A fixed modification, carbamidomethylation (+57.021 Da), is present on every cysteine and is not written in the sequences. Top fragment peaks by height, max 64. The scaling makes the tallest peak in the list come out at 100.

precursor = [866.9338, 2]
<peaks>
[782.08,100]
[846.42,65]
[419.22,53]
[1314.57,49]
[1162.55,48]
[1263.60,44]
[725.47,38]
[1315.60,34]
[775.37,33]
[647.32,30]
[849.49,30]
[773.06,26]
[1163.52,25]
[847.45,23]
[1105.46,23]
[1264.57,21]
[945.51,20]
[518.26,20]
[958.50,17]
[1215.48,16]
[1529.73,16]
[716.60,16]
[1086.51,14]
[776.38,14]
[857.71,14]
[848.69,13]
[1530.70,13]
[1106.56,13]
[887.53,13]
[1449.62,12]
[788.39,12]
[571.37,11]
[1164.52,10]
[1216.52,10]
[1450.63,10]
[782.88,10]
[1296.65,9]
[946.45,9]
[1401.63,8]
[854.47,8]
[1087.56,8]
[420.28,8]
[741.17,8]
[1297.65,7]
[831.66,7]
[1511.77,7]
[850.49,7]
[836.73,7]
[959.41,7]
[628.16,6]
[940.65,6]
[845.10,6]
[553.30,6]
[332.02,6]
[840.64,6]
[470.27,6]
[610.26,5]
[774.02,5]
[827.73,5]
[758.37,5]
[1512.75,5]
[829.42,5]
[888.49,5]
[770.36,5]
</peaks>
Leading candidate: AVIGETGCVAQEVSQGK, probability 0.99
PTMs: only the fixed ones
Monoisotopic mass: 1731.8461 Da
Share of listed intensity explained: 83%
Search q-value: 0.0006
Residues whose order the peaks leave open: G4-E5, G16-K17
Peak identities: 419.22 is y4; 518.26 is y5 +V; 647.32 is y6 +E; 775.37 is y7 +Q; 846.42 is y8 +A; 945.51 is y9 +V; 1105.46 is y10 +C; 1162.55 is y11 +G; 1263.60 is y12 +T; 1449.62 is y14 +GE; 725.47 is y14(2+); 782.08 is y15(2+) +I; 831.66 is y16(2+) +V; 470.27 is b5; 571.37 is b6 +T; 788.39 is b8 +GC; 887.53 is b9 +V; 958.50 is b10 +A; 1086.51 is b11 +Q; 1215.48 is b12 +E; 1314.57 is b13 +V; 1401.63 is b14 +S; 1529.73 is b15 +Q; 758.37 is y7-17; 829.42 is y8-17; 773.06 is y15-18(2+); 610.26 is b7-18; 770.36 is b8-18; 1296.65 is b13-18; 1511.77 is b15-18; 420.28 is y4 isotope; 776.38 is y7 isotope; 847.45 is y8 isotope; 888.49 is b9 isotope; 946.45 is y9 isotope; 959.41 is b10 isotope; 1087.56 is b11 isotope; 1106.56 is y10 isotope; 1163.52 is y11 isotope; 1216.52 is b12 isotope; 1264.57 is y12 isotope; 1315.60 is b13 isotope; 1450.63 is y14 isotope; 1530.70 is b15 isotope

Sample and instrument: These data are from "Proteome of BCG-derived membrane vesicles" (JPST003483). The sample originates from Mycobacterium tuberculosis variant bovis BCG. The proteomes of membrane vesicles (extracellular vesicles) from Mycobacterium bovis BCG were compared between two culture conditions: static culture in Sauton's medium, used for vaccine production, and planktonic culture in Mueller-Hinton II broth. Two samples came from each condition. Recorded for this sample: strain: BCG; material: membrane vesicles; extract: SDS-PAGE in-gel tryptic digest. The digesting enzyme was trypsin. Recorded on LTQ Orbitrap Velos Pro. Fragment tolerance: 0.5 m/z.